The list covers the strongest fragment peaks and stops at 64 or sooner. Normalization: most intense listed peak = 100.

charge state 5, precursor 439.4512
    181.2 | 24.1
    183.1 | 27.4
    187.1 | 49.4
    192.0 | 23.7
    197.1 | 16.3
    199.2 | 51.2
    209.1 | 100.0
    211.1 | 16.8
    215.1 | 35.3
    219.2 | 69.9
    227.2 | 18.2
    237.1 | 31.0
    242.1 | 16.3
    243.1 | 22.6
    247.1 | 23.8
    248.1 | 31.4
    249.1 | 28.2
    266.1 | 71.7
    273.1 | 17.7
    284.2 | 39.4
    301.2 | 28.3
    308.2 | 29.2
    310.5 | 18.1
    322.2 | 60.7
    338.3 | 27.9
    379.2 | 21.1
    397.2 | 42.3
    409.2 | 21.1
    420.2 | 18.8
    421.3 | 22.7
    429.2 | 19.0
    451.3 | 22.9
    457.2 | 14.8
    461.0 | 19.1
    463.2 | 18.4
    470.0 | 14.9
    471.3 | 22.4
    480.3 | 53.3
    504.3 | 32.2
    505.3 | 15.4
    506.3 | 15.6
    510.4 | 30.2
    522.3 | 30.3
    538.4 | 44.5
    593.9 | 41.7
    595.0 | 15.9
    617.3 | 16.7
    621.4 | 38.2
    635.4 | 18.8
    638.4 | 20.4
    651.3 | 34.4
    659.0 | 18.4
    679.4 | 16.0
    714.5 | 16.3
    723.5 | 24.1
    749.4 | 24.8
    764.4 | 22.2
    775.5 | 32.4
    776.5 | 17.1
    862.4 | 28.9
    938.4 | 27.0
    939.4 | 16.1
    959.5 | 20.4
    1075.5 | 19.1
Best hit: LLAHVTLELQHYHQLLEK[Label:13C(6)15N(2)] [99%]
Modified residues: a heavy SILAC label on K18 | Matched intensity: 25% | Protein match: Methionine--tRNA ligase, cytoplasmic (MARS1, P56192) | Position in protein: 681-698 | Neutral mass: 2192.220 Da | Order not fixed by the main ion series: A3-T6, L9-Q10, E17-K18
What each peak is: a(2) 199.2; y(8)²⁺ 538.4; y(3) 397.2; y(2) 284.2; y(6) 775.5; y(4) 510.4; y(7) 938.4; y(11)²⁺ 723.5; y(5) 638.4; y(8) 1075.5; b(6) 635.4; y(10)²⁺ 659.0; b(2) 227.2; y(6)+i 776.5; y(7)+i 939.4; a(5) 506.3; y(7)²⁺ 470.0

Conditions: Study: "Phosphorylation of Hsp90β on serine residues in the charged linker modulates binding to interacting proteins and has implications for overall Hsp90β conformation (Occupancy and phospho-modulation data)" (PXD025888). The sample comes from Homo sapiens. Mass spectrometer used: Orbitrap Fusion. Fragments were measured at unit resolution, so match them within 0.5 m/z.